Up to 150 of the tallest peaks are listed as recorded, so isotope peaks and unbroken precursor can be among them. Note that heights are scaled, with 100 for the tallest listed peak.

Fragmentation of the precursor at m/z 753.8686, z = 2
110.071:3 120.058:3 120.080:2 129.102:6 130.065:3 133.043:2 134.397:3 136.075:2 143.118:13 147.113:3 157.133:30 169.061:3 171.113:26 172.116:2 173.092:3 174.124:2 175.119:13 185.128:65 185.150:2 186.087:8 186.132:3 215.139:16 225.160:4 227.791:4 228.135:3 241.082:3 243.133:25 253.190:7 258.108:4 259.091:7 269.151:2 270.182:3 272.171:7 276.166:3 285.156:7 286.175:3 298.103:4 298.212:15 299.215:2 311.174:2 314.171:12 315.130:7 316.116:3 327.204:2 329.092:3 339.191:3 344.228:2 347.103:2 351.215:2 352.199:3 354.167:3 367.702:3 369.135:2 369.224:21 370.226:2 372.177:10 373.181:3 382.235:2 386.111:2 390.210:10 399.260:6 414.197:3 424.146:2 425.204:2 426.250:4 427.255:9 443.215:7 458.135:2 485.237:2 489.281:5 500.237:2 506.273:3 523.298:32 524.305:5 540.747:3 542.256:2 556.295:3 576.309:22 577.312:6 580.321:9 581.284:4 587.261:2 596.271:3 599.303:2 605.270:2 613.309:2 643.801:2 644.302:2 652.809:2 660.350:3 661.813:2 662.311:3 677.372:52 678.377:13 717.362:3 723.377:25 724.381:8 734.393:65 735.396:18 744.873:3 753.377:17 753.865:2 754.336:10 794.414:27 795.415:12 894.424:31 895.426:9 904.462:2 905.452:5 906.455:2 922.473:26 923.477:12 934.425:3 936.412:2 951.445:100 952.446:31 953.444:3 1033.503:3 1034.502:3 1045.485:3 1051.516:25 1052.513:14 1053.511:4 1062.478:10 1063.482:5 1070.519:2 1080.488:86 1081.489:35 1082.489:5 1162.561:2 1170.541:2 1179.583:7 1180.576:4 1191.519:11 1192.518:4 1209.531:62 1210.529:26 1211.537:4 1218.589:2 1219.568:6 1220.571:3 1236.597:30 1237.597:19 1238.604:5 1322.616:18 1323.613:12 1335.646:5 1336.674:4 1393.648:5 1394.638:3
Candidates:
  LALEEGC[Carbamidomethyl]GPGPGPPR (very strong)
Modified residues: carbamidomethylation on C7 | Elemental formula: C64H103N19O21S | Precursor neutral mass: 1505.723 Da | Order taken from the database: none
Explained peaks: 951.445: y10; 1080.488: y11; 185.128: b2; 734.393: y8; 1209.531: y12; 677.372: y7; 1081.489: y11 13C; 523.298: y5; 952.446: y10 13C; 894.424: y9; 157.133: a2; 1210.529: y12 13C; 243.133: internal LE; 369.224: y3; 1322.616: y13; 735.396: y8 13C; 215.139: internal LE-28; 298.212: b3; 678.377: y7 13C; 175.119: y1; 314.171: internal ALE; 1323.613: y13 13C; 1191.519: y12-18; 1062.478: y11-18; 372.177: internal LEE; 895.426: y9 13C; 427.255: b4; 580.321: y6; 443.215: internal ALEE; 272.171: y2; 259.091: internal EE; 399.260: a4; 1393.648: y14; 524.305: y5 13C; 1063.482: y11-18 13C; 1082.489: y11 13C2; 1192.518: y12-18 13C; 426.250: y4; 298.103: internal EEG-18; 1211.537: y12 13C2; 367.702: y8^2+; 186.132: b2 13C; 241.082: internal EE-18; 329.092: internal EGC[Carbamidomethyl]-18; 717.362: y8-17; 953.444: y10 13C2; 352.199: y3-17; 556.295: b5; 354.167: internal LEE-18; 373.181: internal LEE 13C; 339.191: y7^2+; 934.425: y10-17; 540.747: y11^2+; 506.273: y5-17; 316.116: internal EEG; 660.350: y7-17; 662.311: y13^2+ 13C; 744.873: p-18^2+; 652.809: y13-18^2+; 347.103: internal EGC[Carbamidomethyl]; 133.043: immonium C(cam); 299.215: b3 13C; 370.226: y3 13C; 605.270: y12^2+; 661.813: y13^2+; 351.215: y3-18
Probable second peptide in the scan: VAVGQEQAFSVNTR (2+), giving 171.113: b2; 270.182: b3; 276.166: y2; 327.204: b4; 390.210: y3; 489.281: y4; 576.309: y5; 723.377: y6; 794.414: y7; 922.473: y8; 1051.516: y9; 1236.597: y11

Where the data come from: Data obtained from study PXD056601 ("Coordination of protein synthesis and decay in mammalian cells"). The sample was obtained from Mus musculus. The digestion used trypsin. Fragmentation: HCD; instrument: Orbitrap Exploris 480.